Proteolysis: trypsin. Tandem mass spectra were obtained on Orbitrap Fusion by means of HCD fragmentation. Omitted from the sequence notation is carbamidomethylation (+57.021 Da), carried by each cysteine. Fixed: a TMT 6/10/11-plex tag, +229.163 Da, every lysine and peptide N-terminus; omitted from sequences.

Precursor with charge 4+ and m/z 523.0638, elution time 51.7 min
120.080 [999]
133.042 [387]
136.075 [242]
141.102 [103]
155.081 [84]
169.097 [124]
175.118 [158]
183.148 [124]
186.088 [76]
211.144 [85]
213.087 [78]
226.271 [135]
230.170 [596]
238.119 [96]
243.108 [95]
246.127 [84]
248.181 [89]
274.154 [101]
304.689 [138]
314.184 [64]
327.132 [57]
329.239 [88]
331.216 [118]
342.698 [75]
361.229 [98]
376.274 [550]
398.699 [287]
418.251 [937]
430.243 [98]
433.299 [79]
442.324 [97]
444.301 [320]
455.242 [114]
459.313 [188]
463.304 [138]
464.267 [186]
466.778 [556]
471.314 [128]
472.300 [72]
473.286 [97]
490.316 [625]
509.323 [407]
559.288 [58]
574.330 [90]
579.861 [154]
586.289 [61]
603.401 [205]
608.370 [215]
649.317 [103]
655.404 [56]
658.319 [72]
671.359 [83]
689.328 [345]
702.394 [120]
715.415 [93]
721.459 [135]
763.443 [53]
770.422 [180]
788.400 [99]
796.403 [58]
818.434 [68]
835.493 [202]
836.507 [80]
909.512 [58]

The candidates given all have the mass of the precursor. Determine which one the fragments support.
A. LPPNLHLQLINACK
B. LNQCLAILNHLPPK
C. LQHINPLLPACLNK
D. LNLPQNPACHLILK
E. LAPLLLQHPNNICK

LQHINPLLPACLNK, candidate C. Ion types: b and y; matched: 1 for A, 1 for B, 12 for C, 1 for D and 2 for E.

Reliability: 99%
Fragment assignments: 133.042 [immonium C(cam)], 230.170 [whole tag], 304.689 [b3(2+)], 361.229 [b4(2+)], 376.274 [y1], 418.251 [b5(2+)], 466.778 [b6(2+)], 471.314 [b2], 473.286 [y2-NH3], 490.316 [y2], 579.861 [b8(2+)], 603.401 [y3], 608.370 [b3], 721.459 [b4], 835.493 [b5]